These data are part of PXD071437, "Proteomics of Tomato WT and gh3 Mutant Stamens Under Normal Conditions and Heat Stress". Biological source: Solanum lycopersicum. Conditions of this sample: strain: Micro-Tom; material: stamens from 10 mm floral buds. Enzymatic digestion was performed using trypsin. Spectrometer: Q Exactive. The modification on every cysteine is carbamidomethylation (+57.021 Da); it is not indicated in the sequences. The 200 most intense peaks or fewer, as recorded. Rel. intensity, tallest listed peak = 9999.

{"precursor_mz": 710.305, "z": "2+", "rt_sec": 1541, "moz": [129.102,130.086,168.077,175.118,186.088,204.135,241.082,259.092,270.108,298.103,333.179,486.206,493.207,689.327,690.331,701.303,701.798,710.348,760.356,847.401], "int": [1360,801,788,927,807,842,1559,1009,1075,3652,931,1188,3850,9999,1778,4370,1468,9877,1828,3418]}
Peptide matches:
- QGEEESAPVCEGK (99%)
PTMs: only the fixed ones | Calculated mass: 1418.5984 Da | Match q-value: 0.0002 | Protein match: Rho GDP-dissociation inhibitor 1 (LOC101261404, A0A3Q7G1D5) | Neutral mass: 1418.595 Da | Order not fixed by the main ion series: Q1-G2, P8-V9, G12-K13
Annotation: y6 (689.327), precursor-H2O(2+) (701.303), y4 (493.207), b3-NH3 (298.103), y8 (847.401), y7 (760.356), y6 isotope (690.331), int EE-H2O (241.082), precursor-H2O(2+) isotope (701.798), y1-H2O (129.102), int PVCE (486.206), int EE (259.092), y3 (333.179), y2 (204.135), b2 (186.088), y1-NH3 (130.086), b2-H2O (168.077)